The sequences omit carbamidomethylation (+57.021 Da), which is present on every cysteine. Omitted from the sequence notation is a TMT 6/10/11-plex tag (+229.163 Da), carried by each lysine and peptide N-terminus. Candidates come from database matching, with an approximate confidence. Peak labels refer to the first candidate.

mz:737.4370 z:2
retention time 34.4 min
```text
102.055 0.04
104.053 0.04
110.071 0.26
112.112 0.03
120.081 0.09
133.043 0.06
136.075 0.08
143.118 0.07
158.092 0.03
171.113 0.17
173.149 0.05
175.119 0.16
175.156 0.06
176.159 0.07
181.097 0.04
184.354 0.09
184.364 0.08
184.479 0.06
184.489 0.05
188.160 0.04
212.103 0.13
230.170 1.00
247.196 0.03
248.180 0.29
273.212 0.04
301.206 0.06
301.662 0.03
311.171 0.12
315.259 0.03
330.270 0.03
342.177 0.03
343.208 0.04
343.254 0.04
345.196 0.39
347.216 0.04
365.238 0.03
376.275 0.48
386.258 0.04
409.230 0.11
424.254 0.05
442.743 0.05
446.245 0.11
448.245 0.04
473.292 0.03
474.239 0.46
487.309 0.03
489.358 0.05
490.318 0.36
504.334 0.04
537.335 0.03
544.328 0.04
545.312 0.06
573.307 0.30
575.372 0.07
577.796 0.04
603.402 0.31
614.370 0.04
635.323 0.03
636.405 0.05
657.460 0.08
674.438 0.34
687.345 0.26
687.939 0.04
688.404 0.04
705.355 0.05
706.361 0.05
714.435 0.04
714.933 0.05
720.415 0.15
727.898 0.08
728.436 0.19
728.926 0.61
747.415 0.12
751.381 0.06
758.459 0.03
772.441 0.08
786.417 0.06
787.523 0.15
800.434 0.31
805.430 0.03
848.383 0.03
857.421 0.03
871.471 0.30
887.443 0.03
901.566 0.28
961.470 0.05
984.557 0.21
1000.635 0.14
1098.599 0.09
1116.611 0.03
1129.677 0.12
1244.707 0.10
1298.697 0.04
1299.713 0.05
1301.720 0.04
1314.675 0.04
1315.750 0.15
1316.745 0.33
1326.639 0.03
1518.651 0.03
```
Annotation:
102.055  imm. E
230.170  whole tag
345.196  b(1)
376.275  y(1)
446.245  a(2)
473.292  y(2)-NH3
474.239  b(2)
490.318  y(2)
545.312  a(3)
573.307  b(3)
603.402  y(3)
674.438  y(4)
687.345  b(4)
728.436  parent-H2O^2
728.926  parent-NH3^2
772.441  a(5)
787.523  y(5)
800.434  b(5)
871.471  b(6)
901.566  y(6)
984.557  b(7)
1000.635  y(7)
1098.599  b(8)
1129.677  y(8)
Potential peptides:
1. DEVNLALNK 99%
Formula: C59[13C]8H114N14[15N]2O20
Share of listed intensity explained: 57%
Bond coverage: 8 of 8
Neutral mass: 1472.859 Da
Stretches of unproven order: none

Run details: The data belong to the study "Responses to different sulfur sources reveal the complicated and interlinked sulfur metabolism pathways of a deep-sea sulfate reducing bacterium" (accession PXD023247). Sample source (organism): Oceanidesulfovibrio marinus. Conditions of this sample: run type: fraction series; strain: CS1; material: cells. The protease here was trypsin. Recorded with HCD fragmentation (instrument: Q Exactive Plus).